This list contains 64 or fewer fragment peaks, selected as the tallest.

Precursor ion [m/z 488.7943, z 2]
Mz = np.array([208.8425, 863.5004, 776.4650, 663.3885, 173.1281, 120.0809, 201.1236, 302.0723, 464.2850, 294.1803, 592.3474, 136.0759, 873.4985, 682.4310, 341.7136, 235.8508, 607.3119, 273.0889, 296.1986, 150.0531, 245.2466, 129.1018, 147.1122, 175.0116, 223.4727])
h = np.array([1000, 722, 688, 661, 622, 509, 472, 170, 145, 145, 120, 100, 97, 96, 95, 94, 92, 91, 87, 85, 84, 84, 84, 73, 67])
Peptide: LSLAQGIFK
Estimated confidence: 0.99
Mods: none; Molecular formula: C46H77N11O12; Mass error: -1.3 ppm; Bond coverage: 7 of 8; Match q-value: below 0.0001; From protein: Transcriptional regulator (BSQ49_10155, A0A3Q8CMK5); Species: Liquorilactobacillus hordei; Precursor neutral mass: 975.574 Da
Marked peaks:
863.5004 y8
776.4650 y7
663.3885 y6
173.1281 a2
120.0809 imm. F
201.1236 b2
464.2850 y4
294.1803 y2
592.3474 y5
296.1986 b3-18
129.1018 y1-18
147.1122 y1

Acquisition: Label-free proteomics of water kefir lactic acid bacteria (Lactobacillus nagelii and Lactobacillus hordei) grown alone or in co-culture with Saccharomyces cerevisiae, to predict metabolic exchange between bacteria and yeast. Cultures were grown in water kefir medium for 10 h in triplicate; this dataset holds a single-culture L. hordei run. The sample: organism: Liquorilactobacillus hordei; strain: TMW 1.1822; material: whole culture cells; treatment: none (single culture); time: 10 hour; medium: water kefir medium. Proteolysis: trypsin. Spectra were acquired by HCD fragmentation; the instrument was Q Exactive HF.